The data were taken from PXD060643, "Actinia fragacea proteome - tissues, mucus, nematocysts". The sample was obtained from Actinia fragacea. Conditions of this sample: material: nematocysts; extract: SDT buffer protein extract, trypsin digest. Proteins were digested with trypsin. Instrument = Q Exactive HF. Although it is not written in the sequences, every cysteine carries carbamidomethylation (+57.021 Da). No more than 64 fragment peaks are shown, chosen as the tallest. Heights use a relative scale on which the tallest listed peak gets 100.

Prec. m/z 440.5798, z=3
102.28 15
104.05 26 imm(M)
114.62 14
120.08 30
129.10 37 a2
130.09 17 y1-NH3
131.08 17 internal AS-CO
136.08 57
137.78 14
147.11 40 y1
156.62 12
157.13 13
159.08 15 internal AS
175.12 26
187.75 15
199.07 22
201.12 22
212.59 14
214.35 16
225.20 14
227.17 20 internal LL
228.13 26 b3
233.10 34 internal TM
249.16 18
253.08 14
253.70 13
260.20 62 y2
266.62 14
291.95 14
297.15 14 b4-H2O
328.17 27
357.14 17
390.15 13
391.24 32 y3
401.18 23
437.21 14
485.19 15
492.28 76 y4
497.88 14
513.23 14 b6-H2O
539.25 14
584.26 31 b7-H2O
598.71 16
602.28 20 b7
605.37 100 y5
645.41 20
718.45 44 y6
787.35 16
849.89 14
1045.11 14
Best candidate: VGASESALLTMLK
Reliability: 99%
Modifications: none
Elemental formula: C57H102N14O19S
Precursor mass error: +0.7 ppm
Share of listed intensity explained: 52%
Cleavages seen: 7 of 12
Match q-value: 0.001